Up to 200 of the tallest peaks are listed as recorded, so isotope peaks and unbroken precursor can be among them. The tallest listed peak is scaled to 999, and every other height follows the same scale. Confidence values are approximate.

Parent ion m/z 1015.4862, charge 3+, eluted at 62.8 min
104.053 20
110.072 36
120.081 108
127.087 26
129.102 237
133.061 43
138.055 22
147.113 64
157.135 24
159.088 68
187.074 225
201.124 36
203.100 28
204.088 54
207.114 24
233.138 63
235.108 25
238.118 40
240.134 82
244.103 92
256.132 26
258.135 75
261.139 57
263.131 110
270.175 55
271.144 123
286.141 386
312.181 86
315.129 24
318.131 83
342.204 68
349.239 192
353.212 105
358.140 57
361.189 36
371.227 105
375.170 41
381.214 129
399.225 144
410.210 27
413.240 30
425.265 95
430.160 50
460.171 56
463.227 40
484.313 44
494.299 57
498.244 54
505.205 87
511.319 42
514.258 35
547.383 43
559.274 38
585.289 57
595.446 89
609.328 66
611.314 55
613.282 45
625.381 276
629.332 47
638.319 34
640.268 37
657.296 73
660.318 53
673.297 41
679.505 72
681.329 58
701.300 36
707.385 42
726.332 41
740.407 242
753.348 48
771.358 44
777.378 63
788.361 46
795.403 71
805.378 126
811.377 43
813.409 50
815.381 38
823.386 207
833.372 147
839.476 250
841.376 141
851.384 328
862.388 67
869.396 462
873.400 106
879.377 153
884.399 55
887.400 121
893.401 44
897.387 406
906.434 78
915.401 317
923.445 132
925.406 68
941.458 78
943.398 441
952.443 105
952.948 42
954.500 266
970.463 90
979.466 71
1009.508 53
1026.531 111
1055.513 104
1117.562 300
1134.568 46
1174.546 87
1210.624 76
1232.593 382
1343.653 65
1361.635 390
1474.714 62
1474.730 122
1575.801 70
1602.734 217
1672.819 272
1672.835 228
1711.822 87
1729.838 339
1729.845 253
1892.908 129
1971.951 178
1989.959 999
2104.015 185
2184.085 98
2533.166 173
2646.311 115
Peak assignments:
m/z 312.181: y2 +HR
m/z 425.265: y3 +L
m/z 625.381: y5 +SL
m/z 740.407: y6 +D
m/z 839.476: y7 +V
m/z 954.500: y8 +D
m/z 1117.562: y9 +Y
m/z 1232.593: y10 +D
m/z 1361.635: y11 +E
m/z 681.329: y11++
m/z 1474.714: y12 +L
m/z 1672.819: y14 +PT
m/z 1729.838: y15 +G
m/z 1892.908: y16 +Y
m/z 1989.959: y17 +P
m/z 2104.015: y18 +N
m/z 2533.166: y22
m/z 187.074: b2 +EG
m/z 286.141: b3 +V
m/z 399.225: b4 +L
m/z 941.458: b9
m/z 1055.513: b10 +N
m/z 1711.822: y15-H2O
m/z 1971.951: y17-H2O
m/z 381.214: b4-H2O
m/z 494.299: b5-H2O
m/z 609.328: b6-H2O
m/z 795.403: b8-NH3
m/z 923.445: b9-H2O
m/z 1134.568: b11-H2O
m/z 371.227: a4
m/z 201.124: SL internal
m/z 238.118: GPT-H2O internal
m/z 256.132: GPT internal
m/z 315.129: ANE internal
m/z 342.204: LLD internal
m/z 375.170: NPY internal
m/z 413.240: LLDA internal
m/z 430.160: DANE internal
m/z 629.332: PYGPTL internal
m/z 110.072: immonium H
Sequence: EGVLLDANENPYGPTLEDYDVDSLLHR
Match confidence: 99%
Modified residues: none
Formula: C133H202N34O48
Monoisotopic mass: 3043.4411 Da
Error: -1.4 ppm
Share of listed intensity explained: 44%
Backbone bonds with an ion: 19 of 26
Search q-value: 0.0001
Stretches of unproven order: E1-G2, D6-E9, P14-T15, S23-L24, H26-R27

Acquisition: Proteins were cut into peptides with trypsin.